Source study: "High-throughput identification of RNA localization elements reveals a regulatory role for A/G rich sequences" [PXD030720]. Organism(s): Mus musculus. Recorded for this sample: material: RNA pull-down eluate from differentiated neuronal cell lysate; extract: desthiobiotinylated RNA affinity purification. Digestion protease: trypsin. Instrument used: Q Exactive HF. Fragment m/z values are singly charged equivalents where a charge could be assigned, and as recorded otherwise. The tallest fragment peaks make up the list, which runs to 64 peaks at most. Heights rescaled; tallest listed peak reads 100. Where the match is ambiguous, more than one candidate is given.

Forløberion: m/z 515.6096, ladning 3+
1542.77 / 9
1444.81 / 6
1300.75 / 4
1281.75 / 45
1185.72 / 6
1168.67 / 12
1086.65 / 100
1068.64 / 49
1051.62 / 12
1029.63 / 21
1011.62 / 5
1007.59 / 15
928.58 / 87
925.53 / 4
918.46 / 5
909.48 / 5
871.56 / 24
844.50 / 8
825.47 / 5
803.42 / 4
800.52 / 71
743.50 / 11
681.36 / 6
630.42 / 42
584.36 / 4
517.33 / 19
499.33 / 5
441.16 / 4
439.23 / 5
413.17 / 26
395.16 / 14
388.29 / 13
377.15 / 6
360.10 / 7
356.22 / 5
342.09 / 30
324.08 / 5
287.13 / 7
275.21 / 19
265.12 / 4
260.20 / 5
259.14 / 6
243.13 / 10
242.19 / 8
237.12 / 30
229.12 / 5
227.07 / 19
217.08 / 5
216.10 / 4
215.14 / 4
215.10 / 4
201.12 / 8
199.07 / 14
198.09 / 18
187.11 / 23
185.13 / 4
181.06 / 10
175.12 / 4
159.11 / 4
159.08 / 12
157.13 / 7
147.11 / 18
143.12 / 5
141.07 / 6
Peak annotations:
ion	m/z
y1	147.11
y2	275.21
y3	388.29
y4	517.33
y5	630.42
y6	743.50
y7	800.52
y8	871.56
y9	928.58
y10	1029.63
y11	1086.65
y12	1185.72
y13	1300.75
b3	360.10
y4-18	499.33
y10-18	1011.62
y11-18	1068.64
y12-18^2	584.36
b2-18	227.07
b3-18	342.09
b4-18	441.16
a2	217.08
GT-18 internal	141.07
GT internal	159.08
DV-28 internal	187.11
GTG-18 internal	198.09
DV internal	215.10
LE-28 internal	215.14
GTG internal	216.10
IK internal	242.19
LE internal	243.13
GTGA internal	287.13
LLE internal	356.22
Best match: EDDVGTGAGLLEIKK (prob. 99%)
Modified residues: none; Formula: C66H113N17O25; Theoretical neutral mass: 1543.8094 Da; Mass error: -1.5 ppm; From protein: T-complex protein 1 subunit gamma (Cct3, P80318); Position in protein: 340-354; Precursor neutral mass: 1543.807 Da